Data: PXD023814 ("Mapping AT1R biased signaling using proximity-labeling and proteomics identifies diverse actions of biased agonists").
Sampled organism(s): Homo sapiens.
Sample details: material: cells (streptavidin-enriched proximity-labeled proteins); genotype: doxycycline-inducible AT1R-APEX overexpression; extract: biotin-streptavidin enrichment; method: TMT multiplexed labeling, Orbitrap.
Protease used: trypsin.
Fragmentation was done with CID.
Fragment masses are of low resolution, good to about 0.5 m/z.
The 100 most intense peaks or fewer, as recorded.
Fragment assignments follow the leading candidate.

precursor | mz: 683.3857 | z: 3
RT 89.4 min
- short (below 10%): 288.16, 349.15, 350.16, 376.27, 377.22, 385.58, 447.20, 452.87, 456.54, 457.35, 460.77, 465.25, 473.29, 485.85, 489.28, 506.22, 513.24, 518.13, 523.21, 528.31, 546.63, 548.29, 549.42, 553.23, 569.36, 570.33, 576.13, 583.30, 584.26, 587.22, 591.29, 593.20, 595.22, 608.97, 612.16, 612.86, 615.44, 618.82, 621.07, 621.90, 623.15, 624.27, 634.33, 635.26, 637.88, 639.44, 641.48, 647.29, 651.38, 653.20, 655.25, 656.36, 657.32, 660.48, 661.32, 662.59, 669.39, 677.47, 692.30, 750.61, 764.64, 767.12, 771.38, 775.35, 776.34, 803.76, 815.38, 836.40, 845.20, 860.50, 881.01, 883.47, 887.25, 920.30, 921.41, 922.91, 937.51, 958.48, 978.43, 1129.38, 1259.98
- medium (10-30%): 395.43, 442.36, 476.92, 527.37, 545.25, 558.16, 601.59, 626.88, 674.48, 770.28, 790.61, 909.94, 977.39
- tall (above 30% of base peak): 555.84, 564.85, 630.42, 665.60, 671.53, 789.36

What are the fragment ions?
- y2 +IR, 288.16
- y4 +FL, 548.29
- y5 +S, 635.26
- y6 +G, 692.30
- y7 +P, 789.36
- y7 2+, 395.43
- y8 +M, 920.30
- y8 2+, 460.77
- y9 +G, 977.39
- y9 2+, 489.28
- y11 2+ +ST, 583.30
- b4, 657.32
- b5 +L, 770.28
- b6 +L, 883.47
- b6 2+, 442.36
- b9 2+ +STG, 564.85
- b10 2+ +M, 630.42
- b16 2+, 937.51
- b8-H2O 2+, 527.37
- b9-H2O 2+, 555.84
- y8 iso1, 921.41
- y9 iso1, 978.43

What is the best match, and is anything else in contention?
[TMT6plex]-ANELLLSTGMPGSFLIR (99%)

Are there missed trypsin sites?
It has none.